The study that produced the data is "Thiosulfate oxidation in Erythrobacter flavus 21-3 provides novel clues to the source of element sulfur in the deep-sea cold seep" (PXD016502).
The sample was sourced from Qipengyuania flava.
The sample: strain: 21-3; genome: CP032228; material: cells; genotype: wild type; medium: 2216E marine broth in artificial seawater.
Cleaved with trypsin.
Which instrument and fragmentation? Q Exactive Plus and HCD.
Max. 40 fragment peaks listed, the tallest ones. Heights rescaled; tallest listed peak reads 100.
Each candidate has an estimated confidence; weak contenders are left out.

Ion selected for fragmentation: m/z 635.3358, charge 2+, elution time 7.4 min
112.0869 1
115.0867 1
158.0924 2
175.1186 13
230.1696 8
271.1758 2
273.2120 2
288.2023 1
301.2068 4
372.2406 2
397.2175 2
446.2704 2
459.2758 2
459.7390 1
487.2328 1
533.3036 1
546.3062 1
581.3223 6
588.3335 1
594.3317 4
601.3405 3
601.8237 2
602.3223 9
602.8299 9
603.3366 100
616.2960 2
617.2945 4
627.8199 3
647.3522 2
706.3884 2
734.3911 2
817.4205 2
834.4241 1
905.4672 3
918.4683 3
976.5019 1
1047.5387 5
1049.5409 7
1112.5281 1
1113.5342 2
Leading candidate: [TMT6plex]-AASSTSM[Oxidation]TIR - very high, 99%
PTMs: a TMT 6/10/11-plex tag on the N-terminus and oxidation on M7; Theoretical neutral mass: 1268.6597 Da; Precursor mass error: -2.1 ppm; Matched intensity: 69%; Bond coverage: 8 of 9; Residues the ladder does not order: M7-T8
Assigned peaks:
immonium R-17 112.0869
y1-17 158.0924
y1 175.1186
whole tag 230.1696
y2-17 271.1758
a1 273.2120
y2 288.2023
b1 301.2068
b2 372.2406
b3 459.2758
b4 546.3062
precursor-64^2 603.3366
b5 647.3522
a6 706.3884
b6 734.3911
b7-64 817.4205
y8-64 834.4241
y9-64 905.4672
b8-64 918.4683